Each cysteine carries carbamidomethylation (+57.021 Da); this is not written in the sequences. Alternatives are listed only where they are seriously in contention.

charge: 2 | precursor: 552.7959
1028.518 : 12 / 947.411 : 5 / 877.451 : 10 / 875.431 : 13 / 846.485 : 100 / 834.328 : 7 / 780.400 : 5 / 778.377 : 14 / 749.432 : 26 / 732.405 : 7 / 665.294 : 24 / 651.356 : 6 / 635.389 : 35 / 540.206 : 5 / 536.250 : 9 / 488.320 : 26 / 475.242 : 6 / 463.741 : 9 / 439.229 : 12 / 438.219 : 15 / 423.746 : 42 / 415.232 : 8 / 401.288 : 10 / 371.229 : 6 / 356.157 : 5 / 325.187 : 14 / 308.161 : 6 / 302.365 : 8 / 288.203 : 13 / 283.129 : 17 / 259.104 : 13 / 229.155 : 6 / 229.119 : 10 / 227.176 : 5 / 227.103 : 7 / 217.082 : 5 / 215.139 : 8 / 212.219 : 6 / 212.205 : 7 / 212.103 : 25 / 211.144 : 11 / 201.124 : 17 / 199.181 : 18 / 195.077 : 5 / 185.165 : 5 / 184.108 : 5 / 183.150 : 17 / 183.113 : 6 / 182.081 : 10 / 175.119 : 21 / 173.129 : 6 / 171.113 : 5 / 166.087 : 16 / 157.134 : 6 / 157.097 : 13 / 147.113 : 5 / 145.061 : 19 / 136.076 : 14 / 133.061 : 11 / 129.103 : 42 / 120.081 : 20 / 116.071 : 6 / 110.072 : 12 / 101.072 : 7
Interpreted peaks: 175.119 -> y1 +R, 288.203 -> y2 +L, 401.288 -> y3 +L, 488.320 -> y4 +S, 635.389 -> y5 +F, 749.432 -> y6 +N, 846.485 -> y7 +P, 423.746 -> y7++, 145.061 -> b2 +SG, 259.104 -> b3 +N, 356.157 -> b4 +P, 732.405 -> y6-NH3, 415.232 -> y7-NH3++, 173.129 -> SL-CO internal, 183.113 -> SL-H2O internal, 184.108 -> NP-CO internal, 199.181 -> LL-CO internal, 201.124 -> SL internal, 212.103 -> NP internal, 227.176 -> LL internal, 120.081 -> immonium F
Top hit: SGNPNFSLLR
Confidence: very strong
Modifications: none; Calculated mass: 1103.5724 Da; Matched intensity: 50%; Bonds covered: 8 of 9; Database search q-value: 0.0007; Observed mass: 1103.577 Da; Termini: one end was not made by the enzyme; Stretches of unproven order: S1-G2

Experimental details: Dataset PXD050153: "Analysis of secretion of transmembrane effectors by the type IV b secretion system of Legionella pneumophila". Material from Legionella pneumophila was analysed. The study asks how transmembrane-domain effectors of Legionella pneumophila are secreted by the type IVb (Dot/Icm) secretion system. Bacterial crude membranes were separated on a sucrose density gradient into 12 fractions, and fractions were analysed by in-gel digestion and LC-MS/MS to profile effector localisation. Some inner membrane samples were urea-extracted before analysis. Cleaved with trypsin. Instrument: Q Exactive; fragmentation: HCD.